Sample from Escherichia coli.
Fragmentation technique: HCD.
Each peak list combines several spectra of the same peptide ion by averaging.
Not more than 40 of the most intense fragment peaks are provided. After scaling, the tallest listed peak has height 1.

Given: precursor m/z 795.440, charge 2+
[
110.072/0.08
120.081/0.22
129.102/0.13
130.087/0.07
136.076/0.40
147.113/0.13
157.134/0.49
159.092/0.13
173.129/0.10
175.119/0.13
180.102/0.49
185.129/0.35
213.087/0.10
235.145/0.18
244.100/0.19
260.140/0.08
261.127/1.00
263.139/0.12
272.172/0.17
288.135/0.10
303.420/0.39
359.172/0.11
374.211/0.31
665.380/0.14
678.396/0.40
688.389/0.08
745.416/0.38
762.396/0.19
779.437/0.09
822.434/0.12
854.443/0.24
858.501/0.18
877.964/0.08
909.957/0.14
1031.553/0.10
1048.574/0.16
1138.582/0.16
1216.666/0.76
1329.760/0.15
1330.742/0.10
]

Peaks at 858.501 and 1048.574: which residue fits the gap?
Gap: 190.073 | Match: tryptophan (W) with oxidation to kynurenine | Residue mass: 190.074

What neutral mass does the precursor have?
1588.865 Da, found by subtracting 1.00728 from the m/z and multiplying the difference by 2.

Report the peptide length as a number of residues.
It has 15 residues.

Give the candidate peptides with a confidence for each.
LM(+15.99)LPAW(+3.99)LGAGTALQK (prob. 0.99)

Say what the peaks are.
147.11 y1; 688.39 y7; 745.42 y8; 858.50 y9; 1048.57 y10; 1216.67 y12; 1329.76 y13; 665.38 y13 2+; 261.13 b2; 374.21 b3; 129.10 y1-H2O; 130.09 y1-NH3; 1031.55 y10-NH3; 157.13 AL-CO internal; 185.13 AL internal; 359.17 PAW(+3.99) internal; 159.09 imm. W; 1330.74 y13 isotope

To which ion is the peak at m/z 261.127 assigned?
The peak at m/z 261.127 is b2: the first 2 residues (LM), charge 1+.

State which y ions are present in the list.
y1, y7, y8, y9, y10, y12 and y13.

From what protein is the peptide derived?
Phosphoenolpyruvate carboxylase (ppc, P00864), residues 726 to 740.

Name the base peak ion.
The identity of the m/z 261.127 peak is b2: the first 2 residues (LM), charge 1+.